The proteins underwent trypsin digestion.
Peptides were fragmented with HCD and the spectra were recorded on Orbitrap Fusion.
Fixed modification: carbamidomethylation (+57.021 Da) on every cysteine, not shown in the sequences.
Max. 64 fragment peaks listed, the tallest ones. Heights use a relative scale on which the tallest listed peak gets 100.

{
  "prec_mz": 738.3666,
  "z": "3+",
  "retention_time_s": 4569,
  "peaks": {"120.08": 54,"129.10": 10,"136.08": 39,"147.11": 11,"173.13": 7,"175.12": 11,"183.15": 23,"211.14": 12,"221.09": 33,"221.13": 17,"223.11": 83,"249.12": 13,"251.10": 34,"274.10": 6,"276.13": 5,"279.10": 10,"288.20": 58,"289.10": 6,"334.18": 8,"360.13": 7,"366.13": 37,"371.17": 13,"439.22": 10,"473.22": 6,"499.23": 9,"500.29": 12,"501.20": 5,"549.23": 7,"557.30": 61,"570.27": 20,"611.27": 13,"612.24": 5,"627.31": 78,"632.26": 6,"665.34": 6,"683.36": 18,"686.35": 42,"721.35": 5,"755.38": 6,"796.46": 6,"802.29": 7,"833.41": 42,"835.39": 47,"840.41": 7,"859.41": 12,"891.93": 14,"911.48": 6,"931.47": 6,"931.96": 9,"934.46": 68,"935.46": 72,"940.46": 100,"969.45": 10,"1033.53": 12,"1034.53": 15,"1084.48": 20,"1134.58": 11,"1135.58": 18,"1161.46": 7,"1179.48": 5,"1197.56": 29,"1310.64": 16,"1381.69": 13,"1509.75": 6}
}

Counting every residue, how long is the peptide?
The peptide is 19 residues long.

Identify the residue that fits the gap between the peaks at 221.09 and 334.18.
They sit 113.09 apart, and that matches leucine or isoleucine (L/I) (residue mass 113.08).

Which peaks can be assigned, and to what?
940.46 = y16²⁺, 627.31 = y16³⁺, 835.39 = y14²⁺, 136.08 = Imm-Y, 221.09 = b2, 1197.56 = y10, 570.27 = PLCQA internal, 1084.48 = y9, 683.36 = PLCQAI internal, 1310.64 = y11, 891.93 = y15²⁺, 611.27 = y5, 1381.69 = y12, 371.17 = PLC internal, 147.11 = y1, 969.45 = y8, 129.10 = y1-H2O, 439.22 = y3, 931.96 = y16-NH3²⁺, 499.23 = PLCQ internal, 334.18 = b3, 840.41 = y7, 473.22 = LCQA internal, 1509.75 = y13, 931.47 = y16-H2O²⁺, 755.38 = y13²⁺, 721.35 = y6-H2O

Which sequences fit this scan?
1. YGIPLCQAILDETKGDYEK, probability 99%